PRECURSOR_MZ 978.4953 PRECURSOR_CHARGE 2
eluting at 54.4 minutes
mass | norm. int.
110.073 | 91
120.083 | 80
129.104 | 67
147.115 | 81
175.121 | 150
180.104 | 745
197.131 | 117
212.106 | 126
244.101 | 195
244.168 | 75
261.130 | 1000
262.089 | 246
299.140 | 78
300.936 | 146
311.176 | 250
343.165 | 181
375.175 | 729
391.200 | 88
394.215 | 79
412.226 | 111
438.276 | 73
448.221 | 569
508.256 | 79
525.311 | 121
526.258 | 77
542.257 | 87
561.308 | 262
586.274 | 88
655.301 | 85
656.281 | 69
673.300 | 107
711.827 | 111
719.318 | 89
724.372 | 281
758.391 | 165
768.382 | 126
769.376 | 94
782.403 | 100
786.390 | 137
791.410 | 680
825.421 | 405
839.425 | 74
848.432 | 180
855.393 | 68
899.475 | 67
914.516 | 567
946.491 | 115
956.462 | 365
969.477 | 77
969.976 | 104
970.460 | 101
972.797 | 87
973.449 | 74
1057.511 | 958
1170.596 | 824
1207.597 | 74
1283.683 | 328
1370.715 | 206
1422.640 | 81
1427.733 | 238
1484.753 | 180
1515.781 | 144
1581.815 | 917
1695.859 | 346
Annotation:
ion	m/z
y1	175.12
y3	391.20
y4	448.22
y5	561.31
y6	724.37
y7	825.42
y8	956.46
y9	1057.51
y10	1170.60
y11	1283.68
y12	1370.72
y13	1427.73
y14	1484.75
y15	1581.82
y15(2+)	791.41
y16	1695.86
y16(2+)	848.43
b2	261.13
b3	375.18
b6	586.27
b7	673.30
b8	786.39
b9	899.48
y15-H2O(2+)	782.40
y16-H2O(2+)	839.43
b2-CH4SO	197.13
b3-CH4SO	311.18
b7-H2O	655.30
b7-NH3	656.28
b8-H2O	768.38
a8	758.39
prec-CH4SO(2+)	946.49
prec-NH3(2+)	969.98
NP internal	212.11
M[Oxidation]N internal	262.09
PGGS internal	299.14
PGGSI internal	412.23
PGGSII internal	525.31
Possible peptides: {"IM[Oxidation]NPGGSIITMTYIGSER": "near certain, 99%"}
Modified residues: oxidation on M2
Mass error: +13.7 ppm
Explained intensity: 75%
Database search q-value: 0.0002
Source protein: Enoyl-[acyl-carrier-protein] reductase [NADH] (fabI, A0AAW9JY40)
Residues: 132-149
Protein's organism: Carnobacterium maltaromaticum
Observed mass: 1954.976 Da
Order not shown by the fragments: I1-M2, S16-E17

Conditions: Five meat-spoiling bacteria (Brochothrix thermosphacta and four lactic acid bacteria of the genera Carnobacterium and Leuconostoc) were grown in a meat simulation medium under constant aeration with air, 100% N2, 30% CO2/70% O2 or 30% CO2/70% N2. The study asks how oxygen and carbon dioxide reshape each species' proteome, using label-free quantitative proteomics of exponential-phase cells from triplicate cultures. The peptides result from digestion with trypsin. Which instrument and fragmentation? Q Exactive HF-X and HCD.